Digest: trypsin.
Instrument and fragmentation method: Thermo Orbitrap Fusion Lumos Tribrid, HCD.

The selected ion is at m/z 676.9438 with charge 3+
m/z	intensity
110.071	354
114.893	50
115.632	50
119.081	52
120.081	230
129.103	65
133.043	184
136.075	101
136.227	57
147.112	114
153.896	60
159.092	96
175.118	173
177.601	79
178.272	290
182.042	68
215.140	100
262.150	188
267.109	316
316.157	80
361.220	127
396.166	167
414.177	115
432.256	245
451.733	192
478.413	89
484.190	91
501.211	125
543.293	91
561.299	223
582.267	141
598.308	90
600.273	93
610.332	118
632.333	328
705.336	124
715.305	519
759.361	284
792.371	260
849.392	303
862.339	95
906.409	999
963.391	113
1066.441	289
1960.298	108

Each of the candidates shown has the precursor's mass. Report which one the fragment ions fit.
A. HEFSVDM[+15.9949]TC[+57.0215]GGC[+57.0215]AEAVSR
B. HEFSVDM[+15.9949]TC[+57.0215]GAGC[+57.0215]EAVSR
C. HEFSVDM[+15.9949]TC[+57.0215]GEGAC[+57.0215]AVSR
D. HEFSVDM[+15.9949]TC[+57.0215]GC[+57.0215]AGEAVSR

HEFSVDM[+15.9949]TC[+57.0215]GGC[+57.0215]AEAVSR (A).

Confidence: 0.99
Fragment assignments: y1 (175.118), y2 (262.150), y3 (361.220), y4 (432.256), y5 (561.299), y6 (632.333), y7 (792.371), y8 (849.392), y9 (906.409), y10 (1066.441), b2 (267.109), b3 (414.177), b4 (501.211), b5 (600.273), b6 (715.305), b7 (862.339), b8 (963.391), y5-H2O (543.293), b3-H2O (396.166), b5-H2O (582.267), immonium H (110.071), immonium F (120.081), immonium C(cam) (133.043)